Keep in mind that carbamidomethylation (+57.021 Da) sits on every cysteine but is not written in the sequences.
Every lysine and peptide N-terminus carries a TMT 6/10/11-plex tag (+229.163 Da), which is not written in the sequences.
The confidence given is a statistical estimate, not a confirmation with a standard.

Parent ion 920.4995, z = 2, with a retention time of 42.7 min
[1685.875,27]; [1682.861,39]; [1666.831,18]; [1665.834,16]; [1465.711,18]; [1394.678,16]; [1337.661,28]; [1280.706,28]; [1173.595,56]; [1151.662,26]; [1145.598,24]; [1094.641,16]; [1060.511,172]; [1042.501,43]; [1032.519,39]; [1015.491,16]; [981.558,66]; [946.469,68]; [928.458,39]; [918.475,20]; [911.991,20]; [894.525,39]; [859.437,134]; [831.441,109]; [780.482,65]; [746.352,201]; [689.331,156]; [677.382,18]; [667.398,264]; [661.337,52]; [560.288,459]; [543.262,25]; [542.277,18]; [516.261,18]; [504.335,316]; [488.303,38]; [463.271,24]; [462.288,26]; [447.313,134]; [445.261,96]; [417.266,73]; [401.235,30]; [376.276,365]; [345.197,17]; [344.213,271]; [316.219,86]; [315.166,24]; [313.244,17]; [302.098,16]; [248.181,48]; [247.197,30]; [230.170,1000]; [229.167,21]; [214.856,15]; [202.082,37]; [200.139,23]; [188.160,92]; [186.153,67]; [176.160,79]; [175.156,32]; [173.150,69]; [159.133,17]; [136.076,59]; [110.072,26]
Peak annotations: 230.170: cleaved tag, 560.288: b3, 376.276: y1, 504.335: y3, 344.213: b1, 667.398: y4, 746.352: b5, 1060.511: b8, 689.331: b4, 447.313: y2, 859.437: b6, 831.441: a6, 445.261: b2, 316.219: a1, 417.266: a2, 946.469: b7, 981.558: y7, 780.482: y5, 136.076: Imm-Y, 1173.595: b9, 661.337: a4, 1042.501: b8-H2O, 928.458: b7-H2O, 1032.519: a8, 894.525: y6, 202.082: internal SN, 1280.706: y10, 1151.662: y9, 543.262: b3-NH3, 1145.598: a9, 315.166: internal LSN, 911.991: precursor-NH3^2, 918.475: a7, 542.277: b3-H2O, 302.098: internal DEG, 1094.641: y8
Peptide: NTDEGLSNIYGAK
Probability correct: 0.99
Other possibilities: nothing close
Chemical formula: C74[13C]8H132N18[15N]2O27
Cleavages seen: 12 of 12
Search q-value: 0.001
Protein: S-antigen protein (PF10_0343, Q03400)
Organism: Plasmodium falciparum
Neutral mass: 1838.984 Da

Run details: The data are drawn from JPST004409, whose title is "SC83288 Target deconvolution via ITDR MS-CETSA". In terms of species, the sample is from Plasmodium falciparum. Conditions of this sample: run type: fraction series; material: live cells; treatment: SC83288 dose series and vehicle (DMSO); thermal challenge temperature: 37 °C; TMT channels: 10-point SC83288 concentration range and DMSO; fraction: 8. Proteins were subjected to digestion with trypsin. Instrument: Q Exactive (fragmentation by HCD).